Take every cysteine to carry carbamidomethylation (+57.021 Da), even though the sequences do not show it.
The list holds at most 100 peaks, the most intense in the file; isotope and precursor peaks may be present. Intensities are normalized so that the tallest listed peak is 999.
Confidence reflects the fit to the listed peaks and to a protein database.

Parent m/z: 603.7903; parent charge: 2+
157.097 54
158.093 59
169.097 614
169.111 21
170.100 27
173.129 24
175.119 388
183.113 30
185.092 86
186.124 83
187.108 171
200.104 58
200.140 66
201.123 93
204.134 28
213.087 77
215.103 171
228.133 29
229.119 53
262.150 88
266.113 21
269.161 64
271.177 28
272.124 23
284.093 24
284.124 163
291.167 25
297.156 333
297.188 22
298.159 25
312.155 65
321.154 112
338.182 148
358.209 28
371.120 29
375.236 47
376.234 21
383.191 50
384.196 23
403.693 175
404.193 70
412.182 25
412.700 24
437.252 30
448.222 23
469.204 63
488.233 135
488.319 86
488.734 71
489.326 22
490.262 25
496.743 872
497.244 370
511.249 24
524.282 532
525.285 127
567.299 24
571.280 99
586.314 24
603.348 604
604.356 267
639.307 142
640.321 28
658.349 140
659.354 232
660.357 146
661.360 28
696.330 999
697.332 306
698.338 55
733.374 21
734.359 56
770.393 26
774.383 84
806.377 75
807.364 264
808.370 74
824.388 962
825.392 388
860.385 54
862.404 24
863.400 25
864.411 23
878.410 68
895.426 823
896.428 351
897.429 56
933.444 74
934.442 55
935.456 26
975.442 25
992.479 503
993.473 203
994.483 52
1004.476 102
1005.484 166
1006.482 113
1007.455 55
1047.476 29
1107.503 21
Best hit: VDPAQGDSVYR
ID confidence: near certain
Calculated mass: 1205.5677 Da | Precursor error: -1.3 ppm | Backbone bonds with an ion: 10 of 10 | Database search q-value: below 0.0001 | Source protein: ABC transporter, permease protein (SPO1496, Q5LTB8) | Residues: 616-626
What each peak is:
158.093	y1-NH3
169.097	int PA
170.100	int PA M+1
175.119	y1
185.092	int DP-CO
187.108	a2
200.104	int AQ
213.087	int DP
215.103	b2
284.124	int DPA
297.156	int PAQ
298.159	int PAQ M+1
312.155	b3
321.154	y2-NH3
338.182	y2
383.191	b4
384.196	b4 M+1
403.693	y7-H2O++
404.193	y7-H2O++ M+1
412.182	int DPAQ
412.700	y7++
437.252	y3
469.204	int PAQGD
488.233	y9-NH3++
488.734	y9-NH3++ M+1
496.743	y9++
497.244	y9++ M+1
511.249	b5
524.282	y4
525.285	y4 M+1
639.307	y5
696.330	y6
697.332	y6 M+1
698.338	y6 M+2
806.377	y7-H2O
807.364	y7-NH3
808.370	y7-NH3 M+1
824.388	y7
825.392	y7 M+1
895.426	y8
896.428	y8 M+1
897.429	y8 M+2
992.479	y9
1107.503	y10

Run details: The study covers Alteromonas macleodii and Ruegeria pomeroyi DSS-3. Experimental condition: strain: DSS-3; material: cells; medium: acetate. The peptides come from proteins digested with trypsin. Mass spectrometer used: Orbitrap Fusion.